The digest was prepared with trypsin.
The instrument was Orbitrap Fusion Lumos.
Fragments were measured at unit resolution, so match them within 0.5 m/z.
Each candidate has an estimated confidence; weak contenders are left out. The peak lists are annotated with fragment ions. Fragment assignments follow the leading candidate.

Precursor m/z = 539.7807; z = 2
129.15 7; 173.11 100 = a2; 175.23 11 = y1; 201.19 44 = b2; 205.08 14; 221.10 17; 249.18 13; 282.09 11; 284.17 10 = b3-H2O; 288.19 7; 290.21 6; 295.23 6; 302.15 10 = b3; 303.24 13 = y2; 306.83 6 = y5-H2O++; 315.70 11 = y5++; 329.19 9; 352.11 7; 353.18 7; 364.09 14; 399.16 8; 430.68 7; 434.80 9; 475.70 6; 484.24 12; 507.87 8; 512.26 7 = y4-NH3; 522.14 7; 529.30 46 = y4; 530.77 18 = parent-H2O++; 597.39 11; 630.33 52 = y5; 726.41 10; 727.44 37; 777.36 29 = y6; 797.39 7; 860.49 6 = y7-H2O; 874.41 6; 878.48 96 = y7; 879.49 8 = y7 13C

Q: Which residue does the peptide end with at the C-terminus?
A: The residue is arginine (R).

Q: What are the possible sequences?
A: TVTFTPEQR (prob. 99%)

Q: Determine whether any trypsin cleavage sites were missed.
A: None.

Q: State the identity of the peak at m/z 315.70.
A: It is y5++ at m/z 315.70: the last 5 residues (TPEQR), charge 2+.

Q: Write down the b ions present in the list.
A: b2 and b3.